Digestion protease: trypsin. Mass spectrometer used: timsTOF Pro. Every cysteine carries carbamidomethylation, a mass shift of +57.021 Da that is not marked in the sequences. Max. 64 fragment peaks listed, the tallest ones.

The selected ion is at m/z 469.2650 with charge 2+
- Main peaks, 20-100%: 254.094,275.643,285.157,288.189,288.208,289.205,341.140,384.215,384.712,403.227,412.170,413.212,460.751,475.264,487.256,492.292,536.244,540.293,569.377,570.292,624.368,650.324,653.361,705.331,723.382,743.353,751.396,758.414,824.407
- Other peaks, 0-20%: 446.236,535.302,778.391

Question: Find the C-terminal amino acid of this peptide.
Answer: Arginine [R].

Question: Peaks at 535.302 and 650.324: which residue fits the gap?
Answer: Taking the difference yields 115.022, in agreement with aspartate (D), residue mass 115.027.

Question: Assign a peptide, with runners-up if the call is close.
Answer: GLNIHDIR (confident)

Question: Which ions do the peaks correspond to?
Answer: 288.208 y2 | 403.227 y3 | 540.293 y4 | 653.361 y5 | 384.215 y6^2 | 285.157 b3 | 535.302 b5 | 650.324 b6 | 460.751 precursor-17^2

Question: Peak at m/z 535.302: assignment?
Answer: m/z 535.302 is labelled b5, which refers to the first 5 residues (GLNIH), charge 1+.

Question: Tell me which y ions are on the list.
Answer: y2, y3, y4, y5 and y6.